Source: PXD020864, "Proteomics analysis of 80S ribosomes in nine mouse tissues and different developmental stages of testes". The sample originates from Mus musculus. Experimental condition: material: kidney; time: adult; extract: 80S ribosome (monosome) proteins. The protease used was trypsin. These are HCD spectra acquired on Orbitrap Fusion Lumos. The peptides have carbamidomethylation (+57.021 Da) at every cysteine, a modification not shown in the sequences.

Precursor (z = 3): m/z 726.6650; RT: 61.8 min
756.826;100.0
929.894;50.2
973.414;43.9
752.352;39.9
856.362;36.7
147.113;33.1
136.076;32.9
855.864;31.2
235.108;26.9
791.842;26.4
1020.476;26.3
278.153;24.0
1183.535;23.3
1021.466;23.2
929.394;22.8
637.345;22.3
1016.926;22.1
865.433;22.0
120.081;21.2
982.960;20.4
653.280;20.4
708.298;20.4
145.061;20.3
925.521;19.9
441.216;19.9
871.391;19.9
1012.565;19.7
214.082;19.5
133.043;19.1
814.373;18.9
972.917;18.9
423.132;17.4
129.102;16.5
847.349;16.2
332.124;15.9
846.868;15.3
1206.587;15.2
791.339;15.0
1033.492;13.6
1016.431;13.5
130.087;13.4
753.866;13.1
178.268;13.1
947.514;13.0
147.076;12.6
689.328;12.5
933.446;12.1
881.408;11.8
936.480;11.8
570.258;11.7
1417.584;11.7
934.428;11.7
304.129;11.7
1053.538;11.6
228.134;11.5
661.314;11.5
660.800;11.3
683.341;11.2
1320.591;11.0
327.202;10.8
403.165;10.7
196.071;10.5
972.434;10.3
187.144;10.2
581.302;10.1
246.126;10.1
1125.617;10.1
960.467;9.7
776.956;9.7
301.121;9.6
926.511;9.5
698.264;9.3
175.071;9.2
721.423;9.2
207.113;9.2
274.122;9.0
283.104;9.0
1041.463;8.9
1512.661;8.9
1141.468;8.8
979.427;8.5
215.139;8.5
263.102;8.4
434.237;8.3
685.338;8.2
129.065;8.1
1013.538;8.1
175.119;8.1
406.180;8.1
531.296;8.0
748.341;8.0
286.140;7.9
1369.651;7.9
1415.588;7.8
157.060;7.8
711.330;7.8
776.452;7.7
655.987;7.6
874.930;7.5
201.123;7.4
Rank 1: (carb)-QAHLCVLASNCDEPMYVK
Certainty: unlikely, 35%
Observed mass: 2176.973 Da
Ion assignments: 129.102 is y1-18 | 130.087 is y1-17 | 133.043 is immonium C(cam) | 136.076 is immonium Y | 147.113 is y1 | 441.216 is y7^2+ | 637.345 is y5 | 653.280 is b5 | 752.352 is b6 | 865.433 is b7 | 881.408 is y7 | 936.480 is b8 | 1016.431 is b17^2+ | 1016.926 is b17^2+ M+1